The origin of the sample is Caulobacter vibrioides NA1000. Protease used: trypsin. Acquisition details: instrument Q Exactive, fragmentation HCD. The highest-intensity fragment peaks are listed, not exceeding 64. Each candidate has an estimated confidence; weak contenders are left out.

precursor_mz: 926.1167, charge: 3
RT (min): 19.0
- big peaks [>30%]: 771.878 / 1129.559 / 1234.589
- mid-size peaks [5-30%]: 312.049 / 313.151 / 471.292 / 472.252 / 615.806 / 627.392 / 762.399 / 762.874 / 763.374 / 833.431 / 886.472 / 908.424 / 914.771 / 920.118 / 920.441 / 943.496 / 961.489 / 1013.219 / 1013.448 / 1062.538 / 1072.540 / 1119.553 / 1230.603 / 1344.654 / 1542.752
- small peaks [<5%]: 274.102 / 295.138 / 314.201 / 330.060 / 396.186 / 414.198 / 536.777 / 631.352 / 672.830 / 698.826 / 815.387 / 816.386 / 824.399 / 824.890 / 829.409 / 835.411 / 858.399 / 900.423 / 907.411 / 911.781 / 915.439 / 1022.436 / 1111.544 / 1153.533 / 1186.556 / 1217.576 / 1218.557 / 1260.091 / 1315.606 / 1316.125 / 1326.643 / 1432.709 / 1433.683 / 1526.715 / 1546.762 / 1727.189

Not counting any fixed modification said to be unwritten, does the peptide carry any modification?
No, there is none to report.

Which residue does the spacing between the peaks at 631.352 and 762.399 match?
Gap 131.047: methionine (M), residue mass 131.040.

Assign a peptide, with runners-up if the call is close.
VIDRFMAQTGDPTNTGEGGSDRPNLK
Confidence in the match: 99%

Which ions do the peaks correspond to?
internal TGD	274.102
internal PTN-H2O	295.138
internal PTN	313.151
y5(2+)	314.201
internal PTNT	414.198
y4	471.292
y9(2+)	472.252
y10(2+)	536.777
y12(2+)	615.806
y5	627.392
b5	631.352
y13(2+)	672.830
b6	762.399
y15-H2O(2+)	762.874
y15-NH3(2+)	763.374
y15(2+)	771.878
b15-H2O(2+)	815.387
b15(2+)	824.399
y16(2+)	829.409
b7	833.431
y8	886.472
y18(2+)	908.424
p-H2O(3+)	920.118
p-NH3(3+)	920.441
y9	943.496
b8	961.489
b9	1062.538
y10	1072.540
y11-H2O	1111.544
b10	1119.553
y11	1129.559
b22(2+)	1153.533
b11-NH3	1217.576
y12	1230.603
b11	1234.589
b25(2+)	1315.606
y13-H2O	1326.643
y13	1344.654
b13	1432.709
y15	1542.752
b14	1546.762

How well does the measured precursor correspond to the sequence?
Calculated m/z 926.1155 implies an error of +1.3 ppm.